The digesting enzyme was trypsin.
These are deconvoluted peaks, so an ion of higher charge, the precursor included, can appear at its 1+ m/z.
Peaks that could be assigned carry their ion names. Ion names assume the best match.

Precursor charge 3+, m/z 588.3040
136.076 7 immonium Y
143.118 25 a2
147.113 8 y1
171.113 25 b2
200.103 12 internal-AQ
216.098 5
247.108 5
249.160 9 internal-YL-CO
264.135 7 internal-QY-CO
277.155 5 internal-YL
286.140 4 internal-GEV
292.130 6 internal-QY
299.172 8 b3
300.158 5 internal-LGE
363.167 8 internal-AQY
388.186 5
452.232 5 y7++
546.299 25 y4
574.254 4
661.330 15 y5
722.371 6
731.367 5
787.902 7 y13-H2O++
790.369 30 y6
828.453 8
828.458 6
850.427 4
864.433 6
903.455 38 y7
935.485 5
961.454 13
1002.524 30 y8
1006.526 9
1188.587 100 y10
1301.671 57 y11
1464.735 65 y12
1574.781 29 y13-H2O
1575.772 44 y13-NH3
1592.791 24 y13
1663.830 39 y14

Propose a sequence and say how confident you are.
1) VAQYLGEVLEDQRDK (confidence 0.99)

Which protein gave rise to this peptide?
V-type proton ATPase subunit C (SFRICE_016799, A0A2H1WJA5, Spodoptera frugiperda), residues 82 to 96; it is shared, with other genes numbering 2.